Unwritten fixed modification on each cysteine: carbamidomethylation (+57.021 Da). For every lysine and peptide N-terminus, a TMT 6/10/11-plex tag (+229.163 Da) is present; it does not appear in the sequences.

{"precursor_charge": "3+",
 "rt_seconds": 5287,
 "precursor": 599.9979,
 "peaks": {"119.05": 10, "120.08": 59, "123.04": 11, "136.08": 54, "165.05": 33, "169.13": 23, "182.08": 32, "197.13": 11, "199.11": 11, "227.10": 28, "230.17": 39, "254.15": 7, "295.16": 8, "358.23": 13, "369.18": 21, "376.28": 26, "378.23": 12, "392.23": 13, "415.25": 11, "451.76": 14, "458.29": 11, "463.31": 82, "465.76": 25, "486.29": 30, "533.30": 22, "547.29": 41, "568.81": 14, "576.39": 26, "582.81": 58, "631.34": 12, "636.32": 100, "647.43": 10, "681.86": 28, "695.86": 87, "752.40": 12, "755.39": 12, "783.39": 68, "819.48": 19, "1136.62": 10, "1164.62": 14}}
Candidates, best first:
- GSFDFPVGDAISK - 99%
Modifications: only the fixed ones
Monoisotopic mass: 1796.9714 Da
Precursor mass error: +0.2 ppm
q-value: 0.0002
Measured neutral mass: 1796.972 Da
Peak identities:
mz,ion
120.08,imm(F)
230.17,intact tag
254.15,int. PVG
369.18,int. PVGD
376.28,y1
463.31,y2
576.39,y3
636.32,b4
647.43,y4
755.39,a5
783.39,b5
819.48,y6

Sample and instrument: Sample source (organism): Bos taurus. Conditions of this sample: material: serum. For digestion, trypsin was used. MS instrument: Q Exactive.